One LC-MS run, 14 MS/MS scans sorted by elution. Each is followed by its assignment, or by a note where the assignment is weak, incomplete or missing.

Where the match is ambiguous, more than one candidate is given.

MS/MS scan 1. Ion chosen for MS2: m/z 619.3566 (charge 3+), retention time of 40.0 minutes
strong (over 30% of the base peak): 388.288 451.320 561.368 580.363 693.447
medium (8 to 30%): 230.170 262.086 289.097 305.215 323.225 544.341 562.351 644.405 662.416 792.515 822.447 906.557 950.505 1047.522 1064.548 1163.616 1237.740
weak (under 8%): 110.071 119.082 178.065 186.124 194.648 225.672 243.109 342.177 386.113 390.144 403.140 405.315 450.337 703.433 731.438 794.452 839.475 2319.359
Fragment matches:
451.32  y1 +K(+304.21)
580.36  y2 +E
693.45  y3 +L
792.52  y4 +V
906.56  y5 +N
561.37  b2 +K(+304.21)Q
662.42  b3 +T
822.45  b4 +C(+57.02)
950.51  b5 +Q
1064.55  b6 +N
1163.62  b7 +V
562.35  y2-H2O
544.34  b2-NH3
644.41  b3-H2O
1047.52  b6-NH3
405.32  a1
794.45  a4
243.11  int QN
262.09  int TC(+57.02)
289.10  int C(+57.02)Q
342.18  int QNV
390.14  int QTC(+57.02)
403.14  int C(+57.02)QN
305.22  cleaved tag
Putative peptide: K(+304.21)QTC(+57.02)QNVLEK(+304.21)
Chance of being right: 95%
Other contenders: none
Calculated mass: 1855.0483 Da
Protein match: Unconventional myosin-Va (Myo5a, Q9QYF3)
Protein's organism: Rattus norvegicus
Observed mass: 1855.048 Da
Order not shown by the fragments: K1-Q2

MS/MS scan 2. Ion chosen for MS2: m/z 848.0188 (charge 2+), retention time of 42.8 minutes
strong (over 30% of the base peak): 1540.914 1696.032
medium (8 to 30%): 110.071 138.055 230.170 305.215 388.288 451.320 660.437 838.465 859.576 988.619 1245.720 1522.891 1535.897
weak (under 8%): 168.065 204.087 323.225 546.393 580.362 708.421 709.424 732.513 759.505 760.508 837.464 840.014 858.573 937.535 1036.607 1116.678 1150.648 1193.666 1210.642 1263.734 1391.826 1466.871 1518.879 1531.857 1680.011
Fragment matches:
451.32  y1 +K(+304.21)
580.36  y2 +E
708.42  y3 +Q
837.46  y4 +E
546.39  b2 +K(+304.21)L
660.44  b3 +N
759.51  b4 +V
858.57  b5 +V
305.22  cleaved tag
Putative peptide: K(+304.21)LNVVEQEK(+304.21)
Chance of being right: 85%
Other contenders: none
Calculated mass: 1694.0224 Da
Observed mass: 1694.023 Da
Order not shown by the fragments: K1-L2

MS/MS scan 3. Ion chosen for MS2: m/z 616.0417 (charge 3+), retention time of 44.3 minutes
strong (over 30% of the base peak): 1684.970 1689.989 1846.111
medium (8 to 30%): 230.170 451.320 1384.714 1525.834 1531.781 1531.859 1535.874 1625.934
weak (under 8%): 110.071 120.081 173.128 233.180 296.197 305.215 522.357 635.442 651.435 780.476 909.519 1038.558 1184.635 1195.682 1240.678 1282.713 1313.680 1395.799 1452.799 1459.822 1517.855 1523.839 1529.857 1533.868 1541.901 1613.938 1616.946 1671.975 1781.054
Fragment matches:
451.32  y1 +K(+304.21)
651.44  y3 +SL
780.48  y4 +E
909.52  y5 +E
1038.56  y6 +E
1195.68  b5
1282.71  b6 +S
1395.80  b7 +L
1846.11  prec
305.22  cleaved tag
Putative peptide: (+304.21)-AK(+304.21)EEESLK(+304.21)
Chance of being right: 90%
Other contenders: none
Calculated mass: 1845.1029 Da
Protein match: Microtubule-associated protein 2 (Map2, P15146)
Protein's organism: Rattus norvegicus
Observed mass: 1845.103 Da
Order not shown by the fragments: A1-K2

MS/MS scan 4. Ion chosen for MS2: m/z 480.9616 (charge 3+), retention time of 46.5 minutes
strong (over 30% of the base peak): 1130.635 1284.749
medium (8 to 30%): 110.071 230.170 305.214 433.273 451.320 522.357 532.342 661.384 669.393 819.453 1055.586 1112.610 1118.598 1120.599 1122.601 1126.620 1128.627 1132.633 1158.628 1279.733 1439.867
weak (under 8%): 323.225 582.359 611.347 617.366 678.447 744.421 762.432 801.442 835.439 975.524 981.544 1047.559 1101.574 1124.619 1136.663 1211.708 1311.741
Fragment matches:
451.32  y1 +K(+304.21)
522.36  y2 +A
678.45  y4 +GV
433.27  b1 +(+304.21)-Q
532.34  b2 +V
661.38  b3 +E
762.43  b4 +T
819.45  b5 +G
744.42  b4-H2O
801.44  b5-H2O
1439.87  prec
305.21  cleaved tag
Putative peptide: (+304.21)-QVETGVAK(+304.21) with an M+1 precursor
Chance of being right: 99%
Other contenders: none
Calculated mass: 1438.8641 Da
Protein match: receptor protein serine/threonine kinase (Bmpr2, F1LQC5)
Protein's organism: Rattus norvegicus
Observed mass: 1439.863 Da (M+1 peak)
Order not shown by the fragments: none

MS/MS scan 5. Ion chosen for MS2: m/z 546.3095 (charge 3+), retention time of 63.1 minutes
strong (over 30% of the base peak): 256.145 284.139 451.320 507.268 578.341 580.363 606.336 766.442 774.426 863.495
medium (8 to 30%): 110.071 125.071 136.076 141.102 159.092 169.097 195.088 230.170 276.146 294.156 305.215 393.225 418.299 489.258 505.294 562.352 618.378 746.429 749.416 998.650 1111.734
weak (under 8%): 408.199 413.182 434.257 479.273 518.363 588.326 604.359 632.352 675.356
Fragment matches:
451.32  y1 +K(+304.21)
580.36  y2 +E
766.44  y3 +W
863.50  y4 +P
195.09  b2 +HG
294.16  b3 +V
393.23  b4 +V
507.27  b6 +GG
606.34  b7 +V
774.43  b9 +PA
562.35  y2-H2O
749.42  y3-NH3
276.15  b3-H2O
489.26  b6-H2O
588.33  b7-H2O
479.27  a6
578.34  a7
746.43  a9
141.10  int PA-CO
169.10  int PA
256.15  int PW-CO
284.14  int PW
413.18  int PWE
110.07  H immonium
159.09  W immonium
305.22  cleaved tag
Putative peptide: HGVVGGVPAPWEK(+304.21)
Chance of being right: 99%
Other contenders: none
Calculated mass: 1635.9058 Da
Protein match: Glutamate receptor ionotropic, NMDA 2B (Grin2b, Q00960)
Protein's organism: Rattus norvegicus
Observed mass: 1635.907 Da
Order not shown by the fragments: H1-G2, P8-A9

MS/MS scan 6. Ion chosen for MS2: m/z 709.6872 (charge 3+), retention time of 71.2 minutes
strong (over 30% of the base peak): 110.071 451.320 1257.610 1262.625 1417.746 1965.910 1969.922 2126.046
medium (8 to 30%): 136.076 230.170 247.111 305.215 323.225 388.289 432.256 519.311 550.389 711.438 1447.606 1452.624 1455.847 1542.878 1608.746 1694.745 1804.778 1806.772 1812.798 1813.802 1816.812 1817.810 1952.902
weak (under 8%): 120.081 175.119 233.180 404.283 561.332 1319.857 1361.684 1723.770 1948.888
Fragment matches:
451.32  y1 +K(+304.21)
1361.68  y9
1608.75  y11 +SC(+57.02)
1723.77  y12 +D
404.28  b1 +(+304.21)-V
519.31  b2 +D
120.08  F immonium
305.22  cleaved tag
Putative peptide: (+304.21)-VDSC(+57.02)PFIC(+57.02)QGGEK(+304.21) with a sodium ion in place of a proton (+21.982 Da); the site is not settled
Chance of being right: 35%
Other contenders: none
Observed mass: 2126.040 Da

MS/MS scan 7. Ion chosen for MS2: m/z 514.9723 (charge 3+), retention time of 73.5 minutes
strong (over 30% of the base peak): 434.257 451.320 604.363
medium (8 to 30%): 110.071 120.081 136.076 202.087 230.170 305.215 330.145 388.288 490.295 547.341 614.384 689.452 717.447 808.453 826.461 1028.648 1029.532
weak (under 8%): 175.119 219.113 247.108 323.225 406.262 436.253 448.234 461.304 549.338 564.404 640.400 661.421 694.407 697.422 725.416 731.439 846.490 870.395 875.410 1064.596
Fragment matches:
451.32  y1 +K(+304.21)
614.38  y2 +Y
697.42  y3 +T(-18.01)
826.46  y4 +E
434.26  b1 +(+304.21)-E
547.34  b2 +L
604.36  b3 +G
717.45  b4 +L
846.49  b5 +E
808.45  y4-H2O
406.26  a1
689.45  a4
219.11  int T(-18.01)Y-CO
247.11  int T(-18.01)Y
136.08  Y immonium
305.22  cleaved tag
Putative peptide: (+304.21)-ELGLET(-18.01)YK(+304.21)
Chance of being right: 45%
Other contenders: (+304.21)-ELGIET(-18.01)YK(+304.21) (confidence 45%)
Observed mass: 1541.895 Da

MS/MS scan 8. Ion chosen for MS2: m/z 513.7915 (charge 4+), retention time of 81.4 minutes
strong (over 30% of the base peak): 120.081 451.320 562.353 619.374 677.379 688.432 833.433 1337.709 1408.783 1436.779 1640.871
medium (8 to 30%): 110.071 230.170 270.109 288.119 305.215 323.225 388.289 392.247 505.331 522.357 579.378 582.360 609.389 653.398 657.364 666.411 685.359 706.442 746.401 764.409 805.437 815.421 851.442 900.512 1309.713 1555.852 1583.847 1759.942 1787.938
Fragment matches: no ion series assigned
Putative peptide: unidentified
Observed mass: 2051.137 Da

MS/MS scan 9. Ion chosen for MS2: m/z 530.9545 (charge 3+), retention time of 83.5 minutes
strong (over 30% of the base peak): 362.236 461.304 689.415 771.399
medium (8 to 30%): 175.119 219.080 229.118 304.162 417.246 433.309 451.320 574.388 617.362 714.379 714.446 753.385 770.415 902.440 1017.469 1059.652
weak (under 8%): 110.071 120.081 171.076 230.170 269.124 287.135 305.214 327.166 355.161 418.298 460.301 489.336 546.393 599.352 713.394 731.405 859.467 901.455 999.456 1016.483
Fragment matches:
175.12  y1 +R
304.16  y2 +E
417.25  y3 +I
617.36  y5 +SL
714.38  y6 +N(-17.03)
771.40  y7 +G
902.44  y8 +M
1017.47  y9 +D
362.24  b1 +(+304.21)-G
461.30  b2 +V
574.39  b3 +I
689.42  b4 +D
287.14  y2-NH3
599.35  y5-H2O
753.39  y7-H2O
999.46  y9-H2O
859.47  b6-H2O
433.31  a2
546.39  a3
229.12  int ID
355.16  int GN(-17.03)SL
305.21  cleaved tag
Putative peptide: (+304.21)-GVIDMGN(-17.03)SLIER
Chance of being right: 60%
Other contenders: none
Observed mass: 1589.842 Da

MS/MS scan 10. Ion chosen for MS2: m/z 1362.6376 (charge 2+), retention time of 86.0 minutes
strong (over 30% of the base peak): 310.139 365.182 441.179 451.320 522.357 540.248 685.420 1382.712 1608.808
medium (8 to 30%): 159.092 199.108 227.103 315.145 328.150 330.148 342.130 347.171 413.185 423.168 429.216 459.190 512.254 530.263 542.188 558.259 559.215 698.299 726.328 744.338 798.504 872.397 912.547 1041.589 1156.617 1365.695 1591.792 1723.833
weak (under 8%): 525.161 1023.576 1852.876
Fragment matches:
451.32  y1 +K(+304.21)
522.36  y2 +A
685.42  y3 +Y
798.50  y4 +L
912.55  y5 +N
1041.59  y6 +E
1156.62  y7 +D
1382.71  y9 +PE
1608.81  y11 +PE
1723.83  y12 +D
1852.88  y13 +E
227.10  b2 +EP
328.15  b3 +T
459.19  b4 +M
558.26  b5 +V
744.34  b6 +W
872.40  b7 +Q
1023.58  y6-H2O
1365.70  y9-NH3
1591.79  y11-NH3
310.14  b3-H2O
441.18  b4-H2O
540.25  b5-H2O
726.33  b6-H2O
199.11  a2
530.26  a5
315.15  int WQ
330.15  int PTM
342.13  int EDP
429.22  int PTMV
559.22  int WQED
698.30  int PEDENL
159.09  W immonium
Putative peptide: EPTMVWQEDPEPEDENLYAK(+304.21)
Chance of being right: 99%
Other contenders: none
Calculated mass: 2723.2597 Da
Protein match: NADH dehydrogenase [ubiquinone] 1 beta subcomplex subunit 11, mitochondrial (Ndufb11, A6JZT7)
Protein's organism: Rattus norvegicus
Observed mass: 2723.261 Da
Order not shown by the fragments: E1-P2, P10-E11, P12-E13

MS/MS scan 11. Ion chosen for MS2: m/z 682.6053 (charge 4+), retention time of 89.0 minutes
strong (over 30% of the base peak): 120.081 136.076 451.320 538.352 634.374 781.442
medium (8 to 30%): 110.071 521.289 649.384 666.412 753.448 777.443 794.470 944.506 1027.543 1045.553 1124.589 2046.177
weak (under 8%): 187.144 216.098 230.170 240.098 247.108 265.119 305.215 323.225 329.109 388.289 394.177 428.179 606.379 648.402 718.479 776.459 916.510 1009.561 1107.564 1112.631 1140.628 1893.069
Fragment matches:
451.32  y1 +K(+304.21)
538.35  y2 +S
666.41  y3 +Q
794.47  y4 +Q
1009.56  y6 +SQ
1124.59  y7 +D
521.29  b2 +(+304.21)-SE
634.37  b3 +L
781.44  b4 +F
944.51  b5 +Y
1045.55  b6 +T
648.40  y3-H2O
649.38  y3-NH3
776.46  y4-H2O
777.44  y4-NH3
1107.56  y7-NH3
1027.54  b6-H2O
1140.63  b7-H2O
606.38  a3
753.45  a4
916.51  a5
216.10  int SQ
247.11  int YT-H2O
265.12  int YT
120.08  F immonium
136.08  Y immonium
305.22  cleaved tag
Putative peptide: (+304.21)-SELFYTLN(+0.98)GSSVDSQQQSK(+304.21)
Chance of being right: 90%
Other contenders: none
Calculated mass: 2726.3896 Da
Protein match: Ubiquitin carboxyl-terminal hydrolase CYLD (Cyld, Q66H62)
Protein's organism: Rattus norvegicus
Observed mass: 2726.392 Da
Order not shown by the fragments: S1-E2, L7-V12, S14-Q15

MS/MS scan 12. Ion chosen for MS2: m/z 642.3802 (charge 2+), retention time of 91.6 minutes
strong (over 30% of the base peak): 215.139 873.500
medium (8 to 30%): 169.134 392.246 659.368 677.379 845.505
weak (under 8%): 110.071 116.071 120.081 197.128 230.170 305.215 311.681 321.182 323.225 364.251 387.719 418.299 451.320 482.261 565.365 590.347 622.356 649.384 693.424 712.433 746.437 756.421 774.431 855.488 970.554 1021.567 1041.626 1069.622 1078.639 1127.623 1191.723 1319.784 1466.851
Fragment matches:
215.14  y2 +PV
392.25  b1 +(+304.21)-S
590.35  b3 +PT
677.38  b4 +S
774.43  b5 +P
873.50  b6 +V
970.55  b7 +P
1069.62  b8 +V
197.13  y2-H2O
659.37  b4-H2O
756.42  b5-H2O
855.49  b6-H2O
364.25  a1
649.38  a4
746.44  a5
845.51  a6
1041.63  a8
482.26  int PTSPV
305.22  cleaved tag
Putative peptide: (+304.21)-SPTSPVPVPV
Chance of being right: 99%
Other contenders: none
Calculated mass: 1282.7457 Da
Protein match: Protein kinase C gamma type (Prkcg, P63319)
Protein's organism: Rattus norvegicus
Observed mass: 1282.746 Da
Order not shown by the fragments: P2-T3, P9-V10

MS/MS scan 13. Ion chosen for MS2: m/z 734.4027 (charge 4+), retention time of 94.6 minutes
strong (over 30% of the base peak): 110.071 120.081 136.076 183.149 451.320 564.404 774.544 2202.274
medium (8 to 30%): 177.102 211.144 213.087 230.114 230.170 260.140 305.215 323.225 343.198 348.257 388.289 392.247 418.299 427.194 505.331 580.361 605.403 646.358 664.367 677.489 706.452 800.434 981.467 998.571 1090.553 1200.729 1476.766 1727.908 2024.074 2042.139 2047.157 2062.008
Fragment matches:
451.32  y1 +K(+304.21)
564.40  y2 +L
677.49  y3 +I
774.54  y4 +P
1200.73  y8
230.11  b2 +TQ
343.20  b3 +L
213.09  b2-NH3
427.19  int PSQN
305.22  cleaved tag
Putative peptide: TQLWASEPGTPPAPTSLPSQNPILK(+304.21)
Chance of being right: 90%
Other contenders: none
Calculated mass: 2933.5823 Da
Protein match: Arsenite-resistance protein 2 (Srrt, A0A8I6AM26)
Protein's organism: Rattus norvegicus
Observed mass: 2933.582 Da
Order not shown by the fragments: T1-Q2, W4-L17, P18-N21

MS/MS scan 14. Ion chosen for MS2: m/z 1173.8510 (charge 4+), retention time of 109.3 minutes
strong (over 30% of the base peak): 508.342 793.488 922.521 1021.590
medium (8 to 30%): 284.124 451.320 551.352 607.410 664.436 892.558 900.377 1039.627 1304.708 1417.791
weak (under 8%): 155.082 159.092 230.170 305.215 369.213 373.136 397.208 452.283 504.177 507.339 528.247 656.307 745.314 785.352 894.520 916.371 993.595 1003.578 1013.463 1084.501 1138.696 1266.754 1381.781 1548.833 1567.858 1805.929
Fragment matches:
451.32  y1 +K(+304.21)
508.34  y2 +G
607.41  y3 +V
892.56  y5 +VW
1039.63  y6 +F
1138.70  y7 +V
1266.75  y8 +Q
1381.78  y9 +D
1567.86  y10 +W
452.28  b1 +(+304.21)-F
551.35  b2 +V
664.44  b3 +I
922.52  b5 +EE
1021.59  b6 +V
1304.71  b9 +PGE
1417.79  b10 +L
1548.83  b11 +M
1805.93  b13 +QE
1003.58  b6-H2O
993.60  a6
155.08  int PG
284.12  int PGE
373.14  int QED
397.21  int PGEL
504.18  int MQED
528.25  int PGELM
656.31  int PGELMQ
159.09  W immonium
305.22  cleaved tag
Putative peptide: (+304.21)-FVIEEVPGELMQEDLATDDVM(+15.99)LLDTWDQVFVWVGK(+304.21) with an M+1 precursor
Chance of being right: 95%
Other contenders: none
Calculated mass: 4690.3724 Da
Observed mass: 4691.375 Da (M+1 peak)
Order not shown by the fragments: P7-E9, Q12-E13, D14-T25, V31-W32

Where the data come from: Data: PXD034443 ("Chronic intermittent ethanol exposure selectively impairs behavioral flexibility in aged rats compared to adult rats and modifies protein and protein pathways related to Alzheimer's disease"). The sample under study is from Rattus norvegicus. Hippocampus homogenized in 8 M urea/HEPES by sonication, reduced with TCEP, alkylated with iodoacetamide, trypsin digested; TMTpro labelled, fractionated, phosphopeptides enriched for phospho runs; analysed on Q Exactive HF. Recorded for this sample: material: hippocampus; time: young adult (8 weeks old at start); tmt mix: ethanol gavage and water gavage rats; fraction: 1. Protein digestion was performed with trypsin. Tandem mass spectra were obtained on Q Exactive HF.